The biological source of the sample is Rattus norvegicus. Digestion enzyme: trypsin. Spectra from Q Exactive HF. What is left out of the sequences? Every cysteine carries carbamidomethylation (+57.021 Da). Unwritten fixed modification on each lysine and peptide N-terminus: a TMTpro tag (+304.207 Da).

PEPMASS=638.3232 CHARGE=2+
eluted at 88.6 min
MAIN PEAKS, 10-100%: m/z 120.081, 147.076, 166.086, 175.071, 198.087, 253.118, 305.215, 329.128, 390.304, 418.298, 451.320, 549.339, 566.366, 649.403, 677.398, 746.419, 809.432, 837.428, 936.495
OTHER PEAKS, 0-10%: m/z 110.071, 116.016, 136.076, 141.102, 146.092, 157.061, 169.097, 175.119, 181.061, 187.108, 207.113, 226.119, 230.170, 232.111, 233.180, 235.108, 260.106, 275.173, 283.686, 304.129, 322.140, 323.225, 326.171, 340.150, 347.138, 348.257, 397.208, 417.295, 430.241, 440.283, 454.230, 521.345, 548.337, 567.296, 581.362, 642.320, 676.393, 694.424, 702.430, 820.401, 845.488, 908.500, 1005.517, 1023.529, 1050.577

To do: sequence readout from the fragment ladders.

Precursor at m/z 638.3232 and 2+, hence neutral mass 1274.632 Da.

Take water plus a proton (19.018) as the start and read the y series from the C-terminus:
y1 166.086: +147.068 = F
y2 253.118: +87.032 = S
y3 340.150: +87.032 = S
Last y ion to MH+: 935.49 = residues not identified by this step

The b series is read from the N-terminus and starts from a proton (1.007):
b1 418.298: +417.291 = L/I with the terminal +304.21
b2 549.339: +131.041 = M
b3 677.398: +128.059 = Q
b4 837.428: +160.030 = C(+57.02)
b5 936.495: +99.067 = V
b6 1023.529: +87.034 = S
Last b -> MH+ - H2O (whole peptide): 234.10 = a gap that may be A + Y, or F + S, or H + P (this step gives no order)

The peptide comes out as LMQCVSSF, calculated mass 1274.632 Da. Note that the steps do not separate L from I.

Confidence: high
Labelled peaks:
| m/z | ion |
|---|---|
| 120.081 | immonium F |
| 147.076 | internal SS-CO |
| 157.061 | internal SS-H2O |
| 166.086 | y1 |
| 169.097 | internal VS-H2O |
| 175.071 | internal SS |
| 187.108 | internal VS |
| 232.111 | internal MQ-CO |
| 235.108 | y2-H2O |
| 253.118 | y2 |
| 260.106 | internal MQ |
| 305.215 | intact tag |
| 322.140 | y3-H2O |
| 329.128 | internal CVS-H2O |
| 340.150 | y3 |
| 347.138 | internal CVS |
| 390.304 | a1 |
| 418.298 | b1 |
| 521.345 | a2 |
| 549.339 | b2 |
| 649.403 | a3 |
| 677.398 | b3 |
| 809.432 | a4 |
| 820.401 | b4-NH3 |
| 837.428 | b4 |
| 908.500 | a5 |
| 936.495 | b5 |
| 1005.517 | b6-H2O |
| 1023.529 | b6 |